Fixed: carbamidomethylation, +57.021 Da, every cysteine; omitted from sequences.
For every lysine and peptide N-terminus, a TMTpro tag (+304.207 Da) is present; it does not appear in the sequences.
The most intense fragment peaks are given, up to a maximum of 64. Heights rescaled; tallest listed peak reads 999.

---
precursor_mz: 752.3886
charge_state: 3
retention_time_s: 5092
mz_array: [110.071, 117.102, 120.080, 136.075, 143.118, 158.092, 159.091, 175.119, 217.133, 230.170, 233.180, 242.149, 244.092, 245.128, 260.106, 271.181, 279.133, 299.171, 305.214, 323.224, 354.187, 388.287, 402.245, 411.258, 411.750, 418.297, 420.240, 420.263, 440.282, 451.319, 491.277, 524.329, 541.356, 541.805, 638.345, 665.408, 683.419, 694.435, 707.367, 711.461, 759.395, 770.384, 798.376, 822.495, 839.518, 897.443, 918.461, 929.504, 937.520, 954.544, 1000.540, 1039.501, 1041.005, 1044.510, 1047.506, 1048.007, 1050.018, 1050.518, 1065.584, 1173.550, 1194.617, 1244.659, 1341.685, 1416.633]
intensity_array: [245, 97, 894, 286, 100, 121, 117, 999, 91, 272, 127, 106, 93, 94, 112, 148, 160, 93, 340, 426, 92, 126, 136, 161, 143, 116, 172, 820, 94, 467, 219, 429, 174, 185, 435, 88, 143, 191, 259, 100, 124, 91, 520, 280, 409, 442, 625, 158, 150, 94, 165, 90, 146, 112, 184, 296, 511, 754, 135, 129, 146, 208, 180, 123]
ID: DAFCVFEQN(+0.98)QGLPLRR [0.99]
Modified residues: deamidation on N9 | Error: -2.2 ppm | Bonds covered: 12 of 15 | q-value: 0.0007 | Source protein: Amine oxidase [copper-containing] 3 (AOC3, Q16853) | Location: 427-442
Fragment assignments:
175.119: y1
541.356: y4
271.181: y4^2
711.461: y6
839.518: y7
420.263: y7^2
954.544: y8
541.805: y9^2
918.461: y15^2
420.240: b1
491.277: b2
638.345: b3
798.376: b4
897.443: b5
1044.510: b6
1173.550: b7
1416.633: b9
158.092: y1-NH3
524.329: y4-NH3
694.435: y6-NH3
822.495: y7-NH3
411.750: y7-NH3^2
937.520: y8-NH3
1065.584: y9-NH3
1194.617: y10-NH3
1341.685: y11-NH3
770.384: a4
244.092: int QN(+0.98)
260.106: int CV
299.171: int QGL
120.080: F immonium
305.214: cleaved tag

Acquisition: This one is from Homo sapiens. The sample was digested using trypsin. Instrument: Orbitrap Exploris 480, HCD.